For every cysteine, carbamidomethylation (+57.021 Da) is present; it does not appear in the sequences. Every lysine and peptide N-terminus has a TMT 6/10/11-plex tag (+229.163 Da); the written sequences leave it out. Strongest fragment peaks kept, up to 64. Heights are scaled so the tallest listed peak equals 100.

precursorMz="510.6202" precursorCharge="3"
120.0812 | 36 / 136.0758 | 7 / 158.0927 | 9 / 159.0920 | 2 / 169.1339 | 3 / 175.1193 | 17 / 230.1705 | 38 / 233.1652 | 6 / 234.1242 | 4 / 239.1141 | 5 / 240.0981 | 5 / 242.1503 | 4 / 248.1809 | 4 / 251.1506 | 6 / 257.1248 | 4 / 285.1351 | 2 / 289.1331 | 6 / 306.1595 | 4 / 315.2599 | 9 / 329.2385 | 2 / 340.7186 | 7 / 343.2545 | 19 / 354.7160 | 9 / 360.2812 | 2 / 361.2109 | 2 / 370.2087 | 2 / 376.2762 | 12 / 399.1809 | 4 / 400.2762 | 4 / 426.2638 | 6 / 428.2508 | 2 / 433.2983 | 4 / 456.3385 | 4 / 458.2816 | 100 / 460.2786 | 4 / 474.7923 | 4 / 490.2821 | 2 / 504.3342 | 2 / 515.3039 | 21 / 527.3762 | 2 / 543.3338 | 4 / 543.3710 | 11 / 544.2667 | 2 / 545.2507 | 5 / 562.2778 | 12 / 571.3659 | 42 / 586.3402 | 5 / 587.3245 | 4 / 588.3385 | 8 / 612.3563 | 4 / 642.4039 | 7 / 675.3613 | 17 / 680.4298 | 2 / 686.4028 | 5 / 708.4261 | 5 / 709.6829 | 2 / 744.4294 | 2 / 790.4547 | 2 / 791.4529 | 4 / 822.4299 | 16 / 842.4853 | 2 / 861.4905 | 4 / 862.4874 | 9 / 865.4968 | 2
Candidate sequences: {"IDLHFLQQMR": "99%"}
Modifications: only the fixed ones
Molecular formula: C66[13C]4H113N18[15N]O17S
Monoisotopic mass: 1528.8387 Da
Backbone bonds with an ion: 8 of 9
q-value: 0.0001
Protein: Deaminated glutathione amidase (Nit1, Q8VDK1)
Residues: 292-301
Observed mass: 1528.839 Da
Residues whose order the peaks leave open: none
Explained peaks:
| m/z | ion |
|---|---|
| 458.2816 | b2 |
| 571.3659 | b3 |
| 230.1705 | whole tag |
| 120.0812 | imm(F) |
| 343.2545 | b1 |
| 175.1193 | y1 |
| 675.3613 | y5 |
| 822.4299 | y6 |
| 562.2778 | y4 |
| 543.3710 | a3 |
| 354.7160 | b4 2+ |
| 158.0927 | y1-NH3 |
| 315.2599 | a1 |
| 251.1506 | internal-LH |
| 289.1331 | y2-NH3 |
| 545.2507 | y4-NH3 |
| 708.4261 | b4 |
| 242.1503 | internal-LQ |
| 257.1248 | internal-QQ |
| 306.1595 | y2 |
| 544.2667 | y4-H2O |
| 285.1351 | internal-HF |
| 428.2508 | b5 2+ |
| 680.4298 | a4 |
| 370.2087 | internal-LQQ |

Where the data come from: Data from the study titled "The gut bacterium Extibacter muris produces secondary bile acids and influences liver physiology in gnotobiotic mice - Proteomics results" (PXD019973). Sample species: Mus musculus. The sample: material: liver. Digestion enzyme: trypsin. Recorded on Q Exactive HF.